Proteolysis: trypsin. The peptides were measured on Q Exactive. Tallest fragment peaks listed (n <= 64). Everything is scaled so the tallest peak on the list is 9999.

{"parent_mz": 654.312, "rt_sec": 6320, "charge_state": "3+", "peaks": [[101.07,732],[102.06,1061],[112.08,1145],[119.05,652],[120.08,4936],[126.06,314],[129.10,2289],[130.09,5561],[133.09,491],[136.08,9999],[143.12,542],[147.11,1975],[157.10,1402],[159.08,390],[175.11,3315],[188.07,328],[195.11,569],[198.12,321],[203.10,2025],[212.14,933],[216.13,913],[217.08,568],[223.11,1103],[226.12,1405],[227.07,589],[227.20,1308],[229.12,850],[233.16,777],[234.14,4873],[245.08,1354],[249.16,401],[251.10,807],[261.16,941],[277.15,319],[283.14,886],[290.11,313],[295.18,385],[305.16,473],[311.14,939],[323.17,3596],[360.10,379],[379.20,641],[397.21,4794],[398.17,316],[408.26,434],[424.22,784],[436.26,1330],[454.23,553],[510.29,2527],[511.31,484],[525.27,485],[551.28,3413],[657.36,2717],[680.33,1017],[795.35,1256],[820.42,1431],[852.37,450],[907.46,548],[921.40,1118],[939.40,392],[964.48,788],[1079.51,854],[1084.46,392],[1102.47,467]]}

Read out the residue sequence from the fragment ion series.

In neutral form, the 3+ precursor at m/z 654.312 has a mass of 1959.914 Da.

y fragments, read from the C-terminus, starting with one water and one proton (19.018):
y1 147.11: +128.09 = K
y2 234.14: +87.03 = S
y4 510.29: +276.15 = a gap that may be L/I + Y (this step gives no order)
y5 657.36: +147.07 = F
y6 820.42: +163.06 = Y
y7 907.46: +87.04 = S
y8 964.48: +57.02 = G
y9 1079.51: +115.03 = D
Delta mass, final y ion to intact peptide (MH+): 881.41 = residues not identified by this step

b series, reading in from the N-terminus, initial value a proton (1.007):
b2 203.10: +202.09 = a gap that may be A + M, or T + T (this step gives no order)
b4 397.21: +194.11 = a gap consistent with P + P
b5 525.27: +128.06 = Q

b 525.27 plus y 1079.51 differs from the neutral mass plus two protons by 357.15 = residues not identified by this step

Sequence with mass gaps: [202.09 Da][194.11 Da]Q[357.15 Da]DGSYF[276.15 Da]SK.

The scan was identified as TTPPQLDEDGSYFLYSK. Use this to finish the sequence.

- TT: calculated 202.095, observed 202.09
- PP: calculated 194.106, observed 194.11
- LDE: calculated 357.154, observed 357.15
- LY: calculated 276.147, observed 276.15
The whole peptide comes to 1959.910 Da, against 1959.914 measured.

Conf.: 99%
Assignments:
ion	m/z
y1 +K	147.11
y2 +S	234.14
y4 +LY	510.29
y5 +F	657.36
y6 +Y	820.42
y7 +S	907.46
y7++	454.23
y8 +G	964.48
y9 +D	1079.51
b2 +TT	203.10
b4 +PP	397.21
b5 +Q	525.27
y1-H2O	129.10
y1-NH3	130.09
y2-H2O	216.13
b4-H2O	379.20
a2	175.11
int. PP	195.11
int. PQ-CO	198.12
int. DE-CO	217.08
int. SY-CO	223.11
int. PQ	226.12
int. DE-H2O	227.07
int. LD	229.12
int. FL-CO	233.16
int. DE	245.08
int. LY-CO	249.16
int. SY	251.10
int. FL	261.16
int. LY	277.15
int. YF-CO	283.14
int. YF	311.14
int. PPQ	323.17
int. DED	360.10
int. SYF	398.17
int. YFL	424.22
int. PPQL	436.26
int. PPQLD	551.28
int. PPQLDE	680.33
imm. Q	101.07
imm. E	102.06
imm. F	120.08
imm. Y	136.08